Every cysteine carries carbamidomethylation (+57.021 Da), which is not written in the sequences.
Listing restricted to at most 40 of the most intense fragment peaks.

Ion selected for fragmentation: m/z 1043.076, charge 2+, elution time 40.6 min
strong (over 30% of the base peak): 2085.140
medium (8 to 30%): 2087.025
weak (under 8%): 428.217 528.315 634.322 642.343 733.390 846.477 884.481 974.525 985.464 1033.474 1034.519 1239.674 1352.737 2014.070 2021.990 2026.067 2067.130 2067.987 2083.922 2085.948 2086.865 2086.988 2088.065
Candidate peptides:
1) INKDYVIGAGGILENPQGVK (0.90)
Mods: none | Chemical formula: C93H153N25O29 | Bond coverage: 6 of 19 | Precursor neutral mass: 2084.137 Da | Order not fixed by the main ion series: I1-Y5, G8-A9, G10-I12, L13-N15, P16-K20
Interpreted peaks:
mz,ion
528.32,y_5
884.48,y_8
1239.67,y_13
1352.74,y_14
634.32,b_5
733.39,b_6
846.48,b_7
974.53,b_9
2085.14,p

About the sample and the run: Sample origin: Chryseobacterium nematophagum. Recorded for this sample: material: culture supernatant (secreted proteins); time: overnight culture; extract: TCA precipitation. The proteins had been digested by trypsin. Instrument of acquisition: timsTOF HT.